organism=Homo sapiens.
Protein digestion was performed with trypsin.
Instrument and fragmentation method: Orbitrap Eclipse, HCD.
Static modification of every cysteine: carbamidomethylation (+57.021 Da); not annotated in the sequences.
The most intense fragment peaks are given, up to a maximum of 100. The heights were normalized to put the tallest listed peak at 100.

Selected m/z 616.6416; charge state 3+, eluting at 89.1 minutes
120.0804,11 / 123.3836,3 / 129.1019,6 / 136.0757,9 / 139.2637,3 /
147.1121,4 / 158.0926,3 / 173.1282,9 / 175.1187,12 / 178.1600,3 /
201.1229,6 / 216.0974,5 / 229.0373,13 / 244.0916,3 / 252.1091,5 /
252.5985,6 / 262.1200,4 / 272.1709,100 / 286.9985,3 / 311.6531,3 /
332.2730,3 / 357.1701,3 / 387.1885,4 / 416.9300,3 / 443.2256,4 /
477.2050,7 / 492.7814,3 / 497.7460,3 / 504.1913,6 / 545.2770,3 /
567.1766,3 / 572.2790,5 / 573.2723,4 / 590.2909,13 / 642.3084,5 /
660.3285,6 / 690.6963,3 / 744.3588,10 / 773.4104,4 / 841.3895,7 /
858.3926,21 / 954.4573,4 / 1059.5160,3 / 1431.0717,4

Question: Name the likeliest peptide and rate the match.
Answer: ISQNFLSSINEDIDPR
Match confidence: 99%
Also possible: -

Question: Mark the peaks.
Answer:
mz,ion
175.1187,y1
272.1709,y2
858.3926,y7
573.2723,y10(2+)
201.1229,b2
443.2256,b4
590.2909,b5
158.0926,y1-NH3
954.4573,y8-NH3
572.2790,b5-H2O
173.1282,a2
216.0974,internal-SQ
244.0916,internal-NE
262.1200,internal-NF
477.2050,internal-SQNF
120.0804,imm(F)

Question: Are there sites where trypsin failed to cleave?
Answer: None were missed.